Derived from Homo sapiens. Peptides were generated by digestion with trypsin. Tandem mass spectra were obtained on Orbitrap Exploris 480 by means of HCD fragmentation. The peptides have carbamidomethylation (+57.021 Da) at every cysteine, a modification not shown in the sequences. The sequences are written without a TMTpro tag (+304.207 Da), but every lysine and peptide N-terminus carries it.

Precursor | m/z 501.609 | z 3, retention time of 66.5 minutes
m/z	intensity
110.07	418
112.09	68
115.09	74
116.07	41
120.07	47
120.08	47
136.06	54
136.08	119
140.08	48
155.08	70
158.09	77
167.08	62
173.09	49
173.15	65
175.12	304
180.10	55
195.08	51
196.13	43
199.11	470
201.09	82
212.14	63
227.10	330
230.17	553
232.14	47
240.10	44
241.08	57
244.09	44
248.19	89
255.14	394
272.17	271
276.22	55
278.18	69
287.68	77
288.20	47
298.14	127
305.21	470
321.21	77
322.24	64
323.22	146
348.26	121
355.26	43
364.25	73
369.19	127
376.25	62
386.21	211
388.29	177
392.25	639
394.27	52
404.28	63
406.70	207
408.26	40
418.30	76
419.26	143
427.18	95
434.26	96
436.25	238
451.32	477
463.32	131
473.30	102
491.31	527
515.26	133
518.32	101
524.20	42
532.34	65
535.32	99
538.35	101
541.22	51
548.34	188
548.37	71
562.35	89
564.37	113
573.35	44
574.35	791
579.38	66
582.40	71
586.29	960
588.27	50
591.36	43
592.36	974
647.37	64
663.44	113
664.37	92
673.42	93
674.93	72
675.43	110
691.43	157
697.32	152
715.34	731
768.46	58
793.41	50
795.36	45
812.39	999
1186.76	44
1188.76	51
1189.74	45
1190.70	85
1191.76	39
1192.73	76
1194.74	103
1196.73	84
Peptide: SVTVPEAENPR (near certain)
Molecular formula: C58[13C]7H108N16[15N]2O22
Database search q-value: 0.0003
Measured neutral mass: 1501.805 Da
Ions assigned: 112.09 [imm. R-NH3] | 158.09 [y1-NH3] | 173.09 [internal-EA-CO] | 175.12 [y1] | 199.11 [internal-PE-CO] | 201.09 [internal-EA] | 227.10 [internal-PE] | 244.09 [internal-EN] | 255.14 [y2-NH3] | 272.17 [y2] | 298.14 [internal-PEA] | 305.21 [tag ion] | 364.25 [a1] | 369.19 [y3-NH3] | 386.21 [y3] | 392.25 [b1] | 406.70 [y7 2+] | 427.18 [internal-PEAE] | 463.32 [a2] | 473.30 [b2-H2O] | 491.31 [b2] | 515.26 [y4] | 541.22 [internal-PEAEN] | 564.37 [a3] | 574.35 [b3-H2O] | 586.29 [y5] | 592.36 [b3] | 663.44 [a4] | 673.42 [b4-H2O] | 691.43 [b4] | 697.32 [y6-H2O] | 715.34 [y6] | 795.36 [y7-NH3] | 812.39 [y7]